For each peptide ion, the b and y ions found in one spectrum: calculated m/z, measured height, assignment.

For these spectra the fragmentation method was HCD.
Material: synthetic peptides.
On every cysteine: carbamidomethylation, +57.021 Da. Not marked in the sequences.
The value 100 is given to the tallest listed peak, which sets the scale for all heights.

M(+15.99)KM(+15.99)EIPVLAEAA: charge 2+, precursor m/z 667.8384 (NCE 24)
161.092 14 y2+
290.135 16 y3+
361.172 11 y4+
431.214 8 b7++
474.256 18 y5+
487.756 44 b8++
523.275 75 b9++
587.796 100 b10++
623.315 32 b11++
665.300 78 b5+
670.377 55 y7+
861.421 36 b7+
974.505 37 b8+
1045.542 25 b9+
1174.585 11 b10+

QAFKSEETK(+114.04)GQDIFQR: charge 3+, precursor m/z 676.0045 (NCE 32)
175.119 21 y1+
200.103 8 b2+
303.178 12 y2+
450.246 31 y3+
553.291 7 y8++
563.330 27 y4+
582.288 9 b9++
678.357 45 y5+
776.374 7 y12++
806.416 23 y6+
840.421 10 y13++
863.437 100 y7+
913.955 10 y14++
921.431 14 b8+
949.474 7 y15++
1105.575 10 y8+

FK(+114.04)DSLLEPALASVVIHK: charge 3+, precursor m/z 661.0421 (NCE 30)
147.113 12 y1+
284.172 30 y2+
341.716 3 y6++
377.235 3 y7++
390.214 6 b2+
397.256 15 y3+
409.724 4 b6++
433.777 7 y8++
469.295 3 y9++
474.245 6 b7++
496.324 16 y4+
505.241 7 b3+
517.821 100 y10++
522.772 15 b8++
558.290 14 b9++
582.343 2 y11++
592.273 2 b4+
595.393 11 y5+
614.832 5 b10++
650.351 3 b11++
682.425 54 y6+
705.357 50 b5+
753.462 80 y7+
796.456 6 y15++
818.441 48 b6+
866.546 45 y8+
937.583 21 y9+
947.483 73 b7+
1034.636 57 y10+
1044.536 2 b8+
1115.573 24 b9+
1163.678 5 y11+

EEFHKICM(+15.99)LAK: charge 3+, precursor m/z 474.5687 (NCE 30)
147.113 92 y1+
218.150 29 y2+
259.092 26 b2+
331.234 13 y3+
376.196 3 y6++
440.243 45 y7++
478.269 13 y4+
508.773 100 y8++
582.307 61 y9++
638.300 55 y5+
646.828 11 y10++
751.384 34 y6+
879.479 29 y7+

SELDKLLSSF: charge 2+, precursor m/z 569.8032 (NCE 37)
166.086 100 y1+
217.082 98 b2+
253.118 50 y2+
330.166 8 b3+
340.150 8 y3+
445.193 12 b4+
566.318 1 y5+
573.288 8 b5+
686.372 28 b6+
694.413 11 y6+
799.456 9 b7+
809.440 15 y7+
886.488 5 b8+
922.524 12 y8+
973.520 2 b9+

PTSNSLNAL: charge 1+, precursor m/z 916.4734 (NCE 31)
199.108 42 b2+
400.183 82 b4+
487.215 100 b5+
600.299 48 b6+
714.342 47 b7+
785.379 61 b8+

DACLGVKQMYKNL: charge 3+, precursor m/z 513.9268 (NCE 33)
132.102 100 y1+
187.071 84 b2+
246.145 26 y2+
347.102 76 b3+
374.240 39 y3+
460.186 3 b4+
462.752 26 y7++
512.286 11 y8++
517.208 8 b5+
537.303 21 y4+
540.797 71 y9++
597.339 45 y10++
668.344 21 y5+
677.354 26 y11++
796.402 8 y6+
872.429 5 b8+
924.497 11 y7+
1080.587 5 y9+

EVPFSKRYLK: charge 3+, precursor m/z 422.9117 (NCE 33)
147.113 21 y1+
229.118 8 b2+
260.197 5 y2+
354.232 2 y5++
397.748 20 y6++
423.260 5 y3+
471.282 67 y7++
519.808 100 y8++
579.361 8 y4+
707.456 13 y5+
794.488 81 y6+
941.557 54 y7+

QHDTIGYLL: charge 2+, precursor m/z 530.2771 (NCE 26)
132.102 26 y1+
245.186 36 y2+
266.125 2 b2+
381.152 1 b3+
408.188 10 b7++
464.730 3 b8++
465.271 3 y4+
482.199 2 b4+
595.283 6 b5+
652.305 25 b6+
815.368 100 b7+
928.452 27 b8+